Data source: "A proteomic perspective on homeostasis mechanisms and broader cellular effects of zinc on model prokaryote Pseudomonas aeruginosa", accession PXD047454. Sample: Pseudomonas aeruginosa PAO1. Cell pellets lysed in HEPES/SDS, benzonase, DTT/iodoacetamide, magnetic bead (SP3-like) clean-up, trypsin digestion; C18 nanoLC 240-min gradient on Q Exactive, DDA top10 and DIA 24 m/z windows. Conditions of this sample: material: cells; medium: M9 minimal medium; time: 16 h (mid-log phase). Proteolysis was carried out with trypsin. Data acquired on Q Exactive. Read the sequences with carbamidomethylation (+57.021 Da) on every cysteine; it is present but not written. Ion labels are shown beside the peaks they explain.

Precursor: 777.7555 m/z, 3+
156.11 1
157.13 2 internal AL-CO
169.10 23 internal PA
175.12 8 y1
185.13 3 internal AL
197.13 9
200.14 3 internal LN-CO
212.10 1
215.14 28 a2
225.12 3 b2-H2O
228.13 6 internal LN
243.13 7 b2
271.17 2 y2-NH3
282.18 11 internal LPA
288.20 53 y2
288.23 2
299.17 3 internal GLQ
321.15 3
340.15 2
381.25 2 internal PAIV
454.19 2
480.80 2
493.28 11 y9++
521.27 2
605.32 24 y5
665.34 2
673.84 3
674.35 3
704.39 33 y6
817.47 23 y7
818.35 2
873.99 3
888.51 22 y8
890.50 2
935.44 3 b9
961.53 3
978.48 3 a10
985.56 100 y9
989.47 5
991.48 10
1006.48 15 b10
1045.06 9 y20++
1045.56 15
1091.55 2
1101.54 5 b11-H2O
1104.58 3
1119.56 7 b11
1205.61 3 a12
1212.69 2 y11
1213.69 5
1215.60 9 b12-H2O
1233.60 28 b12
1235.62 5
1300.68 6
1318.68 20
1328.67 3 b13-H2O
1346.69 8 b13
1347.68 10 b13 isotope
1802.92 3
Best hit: EIDGGLQTVALNLPAIVTTDLR + a sodium ion in place of a proton (+21.982 Da) (site open)
How sure: probable, 90%
Other possibilities: none
From protein: Electron transfer flavoprotein subunit beta (etfB, Q9HZP6); Residues: 158-179; Organism: Pseudomonas aeruginosa; Precursor neutral mass: 2330.245 Da